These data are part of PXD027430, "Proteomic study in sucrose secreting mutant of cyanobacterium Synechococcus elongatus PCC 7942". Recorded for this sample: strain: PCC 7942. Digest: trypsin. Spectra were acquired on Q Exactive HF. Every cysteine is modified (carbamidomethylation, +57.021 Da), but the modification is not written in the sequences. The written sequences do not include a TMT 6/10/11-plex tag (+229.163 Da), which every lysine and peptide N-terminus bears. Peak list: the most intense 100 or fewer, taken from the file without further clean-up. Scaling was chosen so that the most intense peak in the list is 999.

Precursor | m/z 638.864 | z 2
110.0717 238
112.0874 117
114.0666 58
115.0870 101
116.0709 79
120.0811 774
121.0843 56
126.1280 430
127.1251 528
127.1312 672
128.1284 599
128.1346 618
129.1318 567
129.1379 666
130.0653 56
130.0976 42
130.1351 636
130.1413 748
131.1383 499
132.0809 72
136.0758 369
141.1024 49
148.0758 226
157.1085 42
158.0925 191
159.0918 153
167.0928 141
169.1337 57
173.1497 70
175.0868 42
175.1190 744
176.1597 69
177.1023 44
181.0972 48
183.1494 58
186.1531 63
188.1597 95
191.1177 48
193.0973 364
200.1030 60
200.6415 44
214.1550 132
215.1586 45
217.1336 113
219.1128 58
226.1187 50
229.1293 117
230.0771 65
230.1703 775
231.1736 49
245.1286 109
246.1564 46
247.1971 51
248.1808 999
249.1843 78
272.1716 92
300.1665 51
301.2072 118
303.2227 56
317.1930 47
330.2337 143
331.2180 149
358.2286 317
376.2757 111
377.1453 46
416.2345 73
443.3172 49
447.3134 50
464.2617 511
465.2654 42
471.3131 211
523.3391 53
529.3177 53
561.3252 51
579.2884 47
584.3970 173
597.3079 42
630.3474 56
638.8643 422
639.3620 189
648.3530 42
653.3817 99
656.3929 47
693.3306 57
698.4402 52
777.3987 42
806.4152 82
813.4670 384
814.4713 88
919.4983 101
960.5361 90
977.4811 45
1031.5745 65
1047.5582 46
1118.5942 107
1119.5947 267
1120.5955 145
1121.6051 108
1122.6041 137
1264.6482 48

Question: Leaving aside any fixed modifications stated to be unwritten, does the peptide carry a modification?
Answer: Negative.

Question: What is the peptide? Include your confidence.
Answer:
1. QLINDFAAR (0.99)

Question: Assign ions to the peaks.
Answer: y(1) 175.1190, y(2) 246.1564, y(3) 317.1930, y(4) 464.2617, y(5) 579.2884, y(6) 693.3306, y(7) 806.4152, y(8) 919.4983, b(1) 358.2286, b(2) 471.3131, b(3) 584.3970, b(4) 698.4402, b(5) 813.4670, b(6) 960.5361, b(7) 1031.5745, y(1)-H2O 157.1085, y(1)-NH3 158.0925, y(2)-NH3 229.1293, y(3)-NH3 300.1665, a(1) 330.2337, a(2) 443.3172, parent-NH3 2+ 630.3474, parent 2+ 638.8643, int. NDF 377.1453, Imm-R-NH3 112.0874, Imm-F 120.0811, cleaved tag 230.1703, reporter ion 126.1280, reporter ion 127.1251, reporter ion 127.1312, reporter ion 128.1284, reporter ion 128.1346, reporter ion 129.1318, reporter ion 129.1379, reporter ion 130.1351, reporter ion 130.1413, reporter ion 131.1383, Imm-F iso1 121.0843, cleaved tag iso1 231.1736, y(4) iso1 465.2654, parent 2+ iso1 639.3620, b(5) iso1 814.4713

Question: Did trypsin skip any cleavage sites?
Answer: No, none.

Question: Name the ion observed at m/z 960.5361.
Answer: That peak, m/z 960.5361, is b(6): the first 6 residues (QLINDF), charge 1+.

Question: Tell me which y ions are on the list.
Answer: y1, y2, y3, y4, y5, y6, y7 and y8.

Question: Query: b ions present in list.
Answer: b1, b2, b3, b4, b5, b6 and b7.